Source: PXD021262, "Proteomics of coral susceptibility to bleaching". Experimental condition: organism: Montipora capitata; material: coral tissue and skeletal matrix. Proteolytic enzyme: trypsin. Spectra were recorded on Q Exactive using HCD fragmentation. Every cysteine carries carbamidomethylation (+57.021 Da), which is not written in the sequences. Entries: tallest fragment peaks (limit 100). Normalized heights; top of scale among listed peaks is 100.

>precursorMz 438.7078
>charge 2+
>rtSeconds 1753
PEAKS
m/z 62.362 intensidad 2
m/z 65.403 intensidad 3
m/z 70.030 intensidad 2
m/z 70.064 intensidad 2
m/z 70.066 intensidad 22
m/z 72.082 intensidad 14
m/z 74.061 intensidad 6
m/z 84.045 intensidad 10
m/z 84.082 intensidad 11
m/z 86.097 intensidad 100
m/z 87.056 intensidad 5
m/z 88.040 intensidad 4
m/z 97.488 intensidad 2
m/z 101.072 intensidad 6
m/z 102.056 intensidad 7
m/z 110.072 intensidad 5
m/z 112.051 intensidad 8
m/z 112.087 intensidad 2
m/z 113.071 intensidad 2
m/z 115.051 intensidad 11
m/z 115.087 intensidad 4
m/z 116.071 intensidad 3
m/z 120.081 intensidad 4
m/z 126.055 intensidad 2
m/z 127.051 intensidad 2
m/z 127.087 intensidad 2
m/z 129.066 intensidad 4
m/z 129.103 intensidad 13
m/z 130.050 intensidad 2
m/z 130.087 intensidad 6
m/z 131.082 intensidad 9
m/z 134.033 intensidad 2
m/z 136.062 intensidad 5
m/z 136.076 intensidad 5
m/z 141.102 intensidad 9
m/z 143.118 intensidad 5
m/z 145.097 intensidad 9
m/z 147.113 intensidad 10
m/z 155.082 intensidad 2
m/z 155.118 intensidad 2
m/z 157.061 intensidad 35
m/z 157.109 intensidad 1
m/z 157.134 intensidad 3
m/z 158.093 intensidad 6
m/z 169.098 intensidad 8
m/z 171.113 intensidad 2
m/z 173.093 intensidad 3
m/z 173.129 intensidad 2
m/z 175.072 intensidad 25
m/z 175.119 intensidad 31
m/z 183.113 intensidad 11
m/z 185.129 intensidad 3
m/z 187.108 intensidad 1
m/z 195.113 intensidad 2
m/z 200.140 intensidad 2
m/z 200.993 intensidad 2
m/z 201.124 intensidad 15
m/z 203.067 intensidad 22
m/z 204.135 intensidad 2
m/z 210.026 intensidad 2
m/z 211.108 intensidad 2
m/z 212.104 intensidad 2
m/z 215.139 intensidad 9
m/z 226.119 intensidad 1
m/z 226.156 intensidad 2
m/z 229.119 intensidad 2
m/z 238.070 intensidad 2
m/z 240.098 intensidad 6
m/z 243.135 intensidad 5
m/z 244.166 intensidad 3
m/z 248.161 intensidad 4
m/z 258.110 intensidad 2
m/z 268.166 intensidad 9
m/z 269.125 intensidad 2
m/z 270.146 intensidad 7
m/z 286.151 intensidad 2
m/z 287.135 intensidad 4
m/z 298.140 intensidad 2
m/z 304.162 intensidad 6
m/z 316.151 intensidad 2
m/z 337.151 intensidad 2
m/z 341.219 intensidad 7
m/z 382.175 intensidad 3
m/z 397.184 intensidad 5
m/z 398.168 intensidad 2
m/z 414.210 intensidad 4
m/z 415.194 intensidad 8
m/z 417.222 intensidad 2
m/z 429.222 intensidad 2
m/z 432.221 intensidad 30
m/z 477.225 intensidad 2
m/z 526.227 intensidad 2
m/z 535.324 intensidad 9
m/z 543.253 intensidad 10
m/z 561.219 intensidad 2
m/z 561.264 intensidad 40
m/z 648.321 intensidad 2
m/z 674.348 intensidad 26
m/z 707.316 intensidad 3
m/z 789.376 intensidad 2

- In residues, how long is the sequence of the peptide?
  Its length is 7 residues.

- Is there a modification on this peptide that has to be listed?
  No, nothing to report.

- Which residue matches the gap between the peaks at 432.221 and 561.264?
  Difference 129.043, in line with glutamate (E) (residue mass 129.043).

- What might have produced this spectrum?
    SDLEQER (secure, 99%)

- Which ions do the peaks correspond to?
  imm E-18 = 84.05 | imm L/I = 86.10 | imm D = 88.04 | imm Q = 101.07 | imm E = 102.06 | imm R-17 = 112.09 | y1-18 = 157.11 | y1-17 = 158.09 | a2 = 175.07 | y1 = 175.12 | DL-28 internal = 201.12 | b2 = 203.07 | LE-28 internal = 215.14 | DL internal = 229.12 | EQ-18 internal = 240.10 | LE internal = 243.14 | EQ internal = 258.11 | y2-18 = 286.15 | y2-17 = 287.14 | b3-18 = 298.14 | y2 = 304.16 | b3 = 316.15 | y3-18 = 414.21 | y3-17 = 415.19 | y3 = 432.22 | y4-18 = 543.25 | y4 = 561.26 | y5 = 674.35 | y6 = 789.38

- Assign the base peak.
  m/z 86.097 is due to imm L/I, that is, the immonium ion of leucine or isoleucine.